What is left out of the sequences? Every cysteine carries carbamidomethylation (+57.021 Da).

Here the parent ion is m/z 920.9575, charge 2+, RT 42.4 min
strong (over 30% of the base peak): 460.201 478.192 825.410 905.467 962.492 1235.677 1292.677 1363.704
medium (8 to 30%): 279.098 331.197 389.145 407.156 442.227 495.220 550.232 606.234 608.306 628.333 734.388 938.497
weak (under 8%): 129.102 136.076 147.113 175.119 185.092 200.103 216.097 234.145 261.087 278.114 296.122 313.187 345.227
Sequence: [Formyl]-YSQAAGPSLIHEVEPSK (prob. 0.85)
Theoretical neutral mass: 1839.9003 Da
Precursor error: +0.1 ppm
Matched intensity: 51%
Backbone bonds with an ion: 9 of 16
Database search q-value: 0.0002
Observed mass: 1839.900 Da
Stretches of unproven order: Y1-S2, G6-L9, H11-E14
Fragment annotation:
ion	m/z
y12	1292.677
y7	825.410
b4	478.192
b3	407.156
b3-H2O	389.145
y8	938.497
y3	331.197
int. HEVE	495.220
y4-H2O	442.227
b2	279.098
b2-H2O	261.087
y1-H2O	129.102
y2	234.145
int. SQ	216.097
y3-H2O	313.187
imm. Y	136.076
int. PS	185.092
int. QA	200.103
y1	147.113

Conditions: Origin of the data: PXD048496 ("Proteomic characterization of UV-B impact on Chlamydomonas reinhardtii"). Derived from Chlamydomonas reinhardtii. Sample details: material: cells, membrane-enriched pellet; treatment: UV-B; time: 16 h; medium: High Salt Medium. Digestion protease: trypsin. The mass spectrometer used for acquisition was Q Exactive HF.